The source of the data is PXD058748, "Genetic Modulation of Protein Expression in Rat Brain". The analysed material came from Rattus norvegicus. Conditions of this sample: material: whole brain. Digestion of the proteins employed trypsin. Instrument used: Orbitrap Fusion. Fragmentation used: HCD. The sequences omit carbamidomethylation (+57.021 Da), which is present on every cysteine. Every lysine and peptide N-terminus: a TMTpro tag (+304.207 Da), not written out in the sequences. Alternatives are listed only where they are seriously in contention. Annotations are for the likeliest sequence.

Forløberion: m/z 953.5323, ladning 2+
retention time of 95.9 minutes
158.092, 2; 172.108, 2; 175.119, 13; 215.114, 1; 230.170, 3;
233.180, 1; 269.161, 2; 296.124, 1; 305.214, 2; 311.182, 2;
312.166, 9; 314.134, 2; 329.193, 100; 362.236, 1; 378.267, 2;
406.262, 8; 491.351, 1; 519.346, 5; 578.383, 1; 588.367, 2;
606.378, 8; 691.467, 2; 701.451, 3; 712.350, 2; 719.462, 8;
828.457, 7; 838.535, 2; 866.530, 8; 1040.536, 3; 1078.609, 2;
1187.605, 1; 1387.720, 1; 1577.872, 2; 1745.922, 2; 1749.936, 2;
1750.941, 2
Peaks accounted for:
y1-NH3+ 158.092
y1+ 175.119
y2-NH3+ 215.114
int(PDT-H2O) 296.124
intact tag 305.214
y3-H2O+ 311.182
y3-NH3+ 312.166
int(PDT) 314.134
y3+ 329.193
a1+ 378.267
b1+ 406.262
a2+ 491.351
b2+ 519.346
a3+ 578.383
b3-H2O+ 588.367
b3+ 606.378
a4+ 691.467
b4-H2O+ 701.451
b4+ 719.462
y8+ 828.457
a5+ 838.535
b5+ 866.530
y10+ 1040.536
b7+ 1078.609
y11+ 1187.605
y13+ 1387.720
b12+ 1577.872
Candidates, best first:
* TLSLFPDTLLGDPGR - 99%
Modified residues: only the fixed ones; Monoisotopic mass: 1905.0532 Da; Error: -1.7 ppm; Intensity explained: 92%; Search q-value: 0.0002; Protein: Potassium voltage-gated channel subfamily A member 6 (Kcna6, P17659); Order not fixed by the main ion series: P6-D7, T8-D12, P13-G14